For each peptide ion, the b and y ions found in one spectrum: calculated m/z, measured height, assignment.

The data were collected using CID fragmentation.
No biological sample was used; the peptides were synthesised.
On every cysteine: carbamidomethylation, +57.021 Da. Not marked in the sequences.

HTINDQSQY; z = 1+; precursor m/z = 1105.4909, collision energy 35
924.417;100.00 b8
581.268;73.54 b5
709.326;46.70 b6
796.358;35.99 b7
867.384;24.12 y7
466.241;12.55 b4
968.432;11.96 y8
754.300;10.38 y6
525.230;4.06 y4
352.198;3.59 b3
640.257;3.10 y5
397.172;1.42 y3

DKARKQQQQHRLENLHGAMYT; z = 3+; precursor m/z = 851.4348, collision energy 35
1006.038;100.00 b16++
937.509;50.65 b15++
823.945;29.18 b13++
1070.068;26.03 b18++
1034.549;22.82 b17++
1135.588;22.71 b19++
880.967;16.16 b14++
679.287;13.73 y6
759.424;11.32 b12++
702.882;7.83 b11++
785.383;6.17 y13++
792.371;6.05 y7
727.421;5.00 b6
283.129;4.80 y2
1148.541;4.39 y10
983.538;4.22 b8
906.414;3.39 y8
977.471;3.15 y16++
652.824;3.04 y11++
624.831;2.90 b10++
1155.088;2.59 y19++
721.354;2.55 y12++
599.362;2.49 b5
556.302;2.37 b9++
913.442;2.11 y15++
1111.597;2.11 b9
1217.120;2.07 b20++
1041.519;2.05 y17++
1035.456;1.57 y9
492.273;1.45 b8++
542.228;1.44 y5
471.267;1.24 b4
414.169;1.13 y3
1441.700;0.99 y12
485.206;0.89 y4
1304.642;0.63 y11
364.214;0.61 b6++
315.166;0.50 b3
1248.656;0.43 b10
518.232;0.41 y9++
1119.569;0.27 y18++
1404.757;0.26 b11
340.147;0.16 y6++

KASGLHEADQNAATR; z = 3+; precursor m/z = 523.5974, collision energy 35
720.845;100.00 y14++
455.225;32.28 b9++
685.326;26.88 y13++
660.342;22.36 y6
532.284;18.98 y5
775.369;18.66 y7
846.406;18.66 y8
418.241;17.40 y4
347.204;16.28 y3
362.193;14.58 b7++
594.336;13.15 b6
576.276;11.98 b11++
397.711;11.41 b8++
556.758;10.30 y10++
297.672;10.10 b6++
975.449;8.63 y9
611.794;8.57 b12++
457.277;6.52 b5
641.810;4.97 y12++
276.167;4.90 y2
909.442;3.59 b9
647.313;3.41 b13++
488.228;3.03 y9++
723.378;2.77 b7
175.119;2.14 y1
613.300;1.89 y11++
330.675;1.75 y6++
794.416;1.38 b8
200.139;1.20 b2
697.837;1.14 b14++
423.707;0.75 y8++
1112.508;0.72 y10
1037.501;0.63 b10
287.171;0.31 b3
344.193;0.24 b4
519.254;0.10 b10++
209.624;0.10 y4++
229.142;0.05 b5++
172.600;0.05 b4++
1222.581;0.04 b12
174.106;0.02 y3++

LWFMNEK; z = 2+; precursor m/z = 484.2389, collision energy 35
668.307;100.00 y5
300.171;41.63 b2
521.239;8.06 y4
854.387;5.38 y6
447.239;4.56 b3
390.198;3.63 y3
427.697;3.23 y6++
578.280;0.63 b4
821.365;0.58 b6
334.657;0.37 y5++
276.155;0.26 y2
692.323;0.22 b5
147.113;0.12 y1
261.123;0.05 y4++

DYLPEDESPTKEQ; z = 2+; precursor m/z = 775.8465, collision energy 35
1159.511;100.00 y10
702.812;81.10 b12++
580.259;67.04 y10++
636.801;52.78 y11++
602.314;24.07 y5
1275.574;23.71 b11
689.346;22.18 y6
718.333;21.34 y12++
949.379;21.04 b8
1404.617;19.98 b12
933.416;11.05 y8
733.304;10.05 b6
392.182;9.89 b3
862.346;9.52 b7
279.098;9.35 b2
818.389;7.40 y7
1062.459;6.78 y9
404.214;6.42 y3
1272.595;4.94 y11
638.291;3.11 b11++
1147.479;2.93 b10
618.277;2.60 b5
1046.431;2.44 b9
345.177;1.98 y6++
505.262;1.52 y4
276.119;0.52 y2
467.212;0.42 y8++

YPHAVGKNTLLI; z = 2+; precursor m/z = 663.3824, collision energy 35
533.324;100.00 y10++
597.835;36.01 b11++
459.318;34.96 y4
358.270;29.44 y3
245.186;11.35 y2
541.293;9.24 b10++
857.545;5.06 y8
568.288;3.96 b5
1081.579;3.24 b10
758.477;2.78 y7
469.219;2.64 b4
377.206;2.52 b7++
928.583;2.46 y9
581.851;2.24 y11++
1065.641;1.86 y10
625.309;1.79 b6
398.182;1.38 b3
313.158;1.15 b6++
573.361;1.14 y5
968.495;1.01 b9
261.123;0.93 b2
753.404;0.93 b7
429.276;0.79 y8++
867.447;0.63 b8
1194.663;0.61 b11
351.231;0.52 y6++
701.456;0.34 y6
434.227;0.25 b8++

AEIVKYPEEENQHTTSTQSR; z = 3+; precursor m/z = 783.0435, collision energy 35
903.898;100.00 y15++
822.366;84.91 y14++
704.398;24.78 b6
679.337;22.58 y6
314.171;13.99 b3
917.444;13.46 y8
709.319;10.06 y12++
413.239;9.99 b4
578.289;7.28 y5
1074.022;6.03 y18++
834.897;5.91 b14++
580.276;4.58 y10++
644.797;3.72 y11++
459.225;3.57 y8++
491.257;3.36 y4
930.493;3.26 b8
1059.536;2.95 b9
1045.502;2.74 y9
541.334;2.73 b5
1159.545;2.55 y10
773.840;2.51 y13++
1188.578;2.18 b10
1430.680;2.00 b12
390.210;1.81 y3
1302.621;1.59 b11
928.937;1.27 b16++
1288.588;1.25 y11
1417.630;1.12 y12
262.151;0.89 y2
1087.006;0.88 b19++
1546.673;0.74 y13
523.255;0.67 y9++
801.451;0.56 b7
1643.726;0.56 y14
530.271;0.21 b9++
1138.543;0.18 y19++
651.814;0.16 b11++
979.461;0.15 b17++
401.229;0.14 b7++
340.172;0.08 y6++
1806.789;0.08 y15
246.132;0.07 y4++
780.385;0.05 y7
1567.739;0.03 b13
271.171;0.02 b5++
289.648;0.01 y5++

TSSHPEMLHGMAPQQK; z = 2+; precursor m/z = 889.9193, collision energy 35
1366.661;100.00 y12
1279.556;75.98 b12
500.283;50.78 y4
759.382;41.36 y7
816.867;36.18 b15++
683.834;32.59 y12++
1020.457;32.13 b9
752.363;29.93 y13++
752.837;29.93 b14++
1208.519;27.34 b11
795.879;26.51 y14++
413.178;20.28 b4
571.320;19.56 y5
896.441;15.65 y8
1009.525;14.06 y9
688.808;13.11 b13++
1140.565;11.83 y10
770.314;9.60 b7
639.273;8.06 b6
883.398;7.40 b8
1504.667;7.18 b14
1077.478;6.98 b10
702.360;6.12 y6
1269.608;6.00 y11
839.395;5.53 y15++
640.282;4.94 b12++
275.171;2.62 y2
1376.609;1.98 b13
510.231;1.51 b5
510.732;1.51 b9++
539.243;1.42 b10++
635.308;1.29 y11++
403.230;1.09 y3
276.119;0.97 b3
1632.726;0.56 b15
448.724;0.33 y8++
1590.752;0.28 y14
442.203;0.26 b8++

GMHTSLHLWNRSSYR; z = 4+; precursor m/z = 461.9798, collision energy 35
541.281;100.00 y8++
484.738;58.35 y7++
406.876;48.34 y9+++
382.679;31.20 b7++
439.221;26.03 b8++
609.810;21.97 y9++
444.570;16.94 y10+++
445.224;14.12 b11+++
473.581;14.09 y11+++
474.235;14.09 b12+++
760.392;13.05 y12++
391.699;12.48 y6++
175.119;10.96 y1
326.128;10.42 b3
709.868;9.59 y11++
425.214;9.33 y3
627.292;8.51 b6
710.849;7.39 b12++
361.189;7.11 y8+++
532.261;6.90 b9++
427.176;6.32 b4
557.600;5.84 b14+++
189.069;5.43 b2
666.352;5.31 y10++
512.246;4.89 y4
764.351;4.18 b7
338.182;2.14 y2
589.282;1.94 b10++
393.191;1.87 b10+++
514.208;1.70 b5
503.246;1.23 b13+++
314.150;1.13 b6++
213.111;0.99 y3++
223.454;0.95 y5+++
255.455;0.77 b7+++
169.595;0.72 y2++
257.608;0.69 b5++
355.176;0.69 b9+++
754.365;0.68 b13++
261.468;0.67 y6+++
323.495;0.57 y7+++
782.390;0.32 y6
214.092;0.25 b4++
163.568;0.19 b3++
877.435;0.16 b8
293.150;0.16 b8+++
1063.514;0.13 b9
668.347;0.13 y5
894.442;0.08 y14++